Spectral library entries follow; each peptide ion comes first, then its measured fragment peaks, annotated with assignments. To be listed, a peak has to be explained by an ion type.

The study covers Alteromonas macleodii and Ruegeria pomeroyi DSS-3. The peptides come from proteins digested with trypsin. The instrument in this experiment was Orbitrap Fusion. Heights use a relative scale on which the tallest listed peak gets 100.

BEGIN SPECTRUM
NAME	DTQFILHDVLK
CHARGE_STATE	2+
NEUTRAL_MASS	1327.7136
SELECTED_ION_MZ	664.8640
Product m/z & RA (%) & assignment \\
189.087 & 61 & a2 \\
199.071 & 100 & b2-H2O \\
217.081 & 55 & b2 \\
251.150 & 26 & internal LH \\
253.092 & 46 & internal HD \\
260.197 & 42 & y2 \\
327.129 & 78 & b3-H2O \\
345.141 & 78 & b3 \\
352.161 & 29 & internal HDV \\
366.176 & 43 & internal LHD \\
465.245 & 62 & internal LHDV \\
474.294 & 42 & y4 \\
492.207 & 59 & b4 \\
547.823 & 27 & y9-H2O^2 \\
548.318 & 42 & y9-NH3^2 \\
611.350 & 80 & y5 \\
724.435 & 92 & y6 \\
837.524 & 82 & y7 \\
970.459 & 28 & b8 \\
984.588 & 91 & y8 \\
1069.526 & 27 & b9 \\
END SPECTRUM
Est. probability: 99%

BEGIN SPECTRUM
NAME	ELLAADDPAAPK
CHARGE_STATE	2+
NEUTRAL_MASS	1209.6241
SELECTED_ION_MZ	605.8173
Product m/z & RA (%) & assignment \\
157.133 & 17 & internal LA-CO \\
169.097 & 15 & internal PA \\
185.128 & 14 & internal LA \\
187.071 & 5 & internal AD \\
215.139 & 100 & a2 \\
225.123 & 15 & b2-H2O \\
226.155 & 11 & y2-H2O \\
240.134 & 15 & internal PAA \\
243.133 & 67 & b2 \\
244.165 & 66 & y2 \\
315.202 & 12 & y3 \\
338.207 & 35 & b3-H2O \\
356.215 & 12 & b3 \\
399.149 & 5 & internal ADDP \\
409.244 & 9 & b4-H2O \\
483.292 & 78 & y5 \\
598.319 & 13 & y6 \\
713.344 & 23 & y7 \\
784.383 & 51 & y8 \\
855.418 & 58 & y9 \\
968.508 & 23 & y10 \\
END SPECTRUM
Est. probability: 99%

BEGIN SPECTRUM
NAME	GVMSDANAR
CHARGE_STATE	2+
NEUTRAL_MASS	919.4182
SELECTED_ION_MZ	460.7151
Product m/z & RA (%) & assignment \\
157.097 & 18 & b2 \\
158.091 & 4 & y1-NH3 \\
175.119 & 13 & y1 \\
186.087 & 3 & internal AN \\
191.085 & 8 & internal MS-CO \\
203.066 & 2 & internal SD \\
219.080 & 7 & internal MS \\
229.130 & 3 & y2-NH3 \\
246.156 & 4 & y2 \\
274.103 & 2 & internal SDA \\
288.137 & 2 & b3 \\
301.114 & 2 & internal DAN \\
316.096 & 2 & internal MSD-H2O \\
334.106 & 3 & internal MSD \\
343.172 & 5 & y3-NH3 \\
360.198 & 6 & y3 \\
373.666 & 2 & y7-H2O^2 \\
388.145 & 2 & internal SDAN \\
414.208 & 2 & y4-NH3 \\
431.236 & 55 & y4 \\
451.711 & 2 & p-H2O^2 \\
529.237 & 2 & y5-NH3 \\
546.263 & 34 & y5 \\
615.284 & 4 & y6-H2O \\
616.274 & 3 & y6-NH3 \\
633.295 & 100 & y6 \\
764.335 & 70 & y7 \\
END SPECTRUM
Est. probability: 99%

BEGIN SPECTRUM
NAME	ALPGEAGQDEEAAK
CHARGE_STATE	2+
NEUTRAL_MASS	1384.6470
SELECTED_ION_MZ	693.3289
Product m/z & RA (%) & assignment \\
155.081 & 23 & internal PG \\
157.133 & 17 & a2 \\
185.128 & 3 & b2 \\
218.149 & 6 & y2 \\
284.123 & 35 & internal PGE \\
289.186 & 8 & y3 \\
355.159 & 19 & internal PGEA \\
418.229 & 7 & y4 \\
547.270 & 11 & y5 \\
592.260 & 4 & y12-H2O^2 \\
601.269 & 100 & y12^2 \\
662.295 & 3 & y6 \\
790.355 & 3 & y7 \\
847.378 & 31 & y8 \\
918.415 & 28 & y9 \\
1047.460 & 13 & y10 \\
1104.480 & 24 & y11 \\
1201.529 & 17 & y12 \\
END SPECTRUM
Est. probability: 99%

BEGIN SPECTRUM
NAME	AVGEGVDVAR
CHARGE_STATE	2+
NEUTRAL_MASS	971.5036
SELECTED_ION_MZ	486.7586
Product m/z & RA (%) & assignment \\
159.076 & 6 & internal GE-CO \\
171.113 & 26 & b2 \\
175.119 & 18 & y1 \\
187.071 & 9 & internal GE \\
228.134 & 9 & b3 \\
246.156 & 8 & y2 \\
345.224 & 29 & y3 \\
460.252 & 17 & y4 \\
477.754 & 6 & p-H2O^2 \\
616.341 & 47 & y6 \\
745.387 & 13 & y7 \\
802.404 & 100 & y8 \\
END SPECTRUM
Est. probability: 99%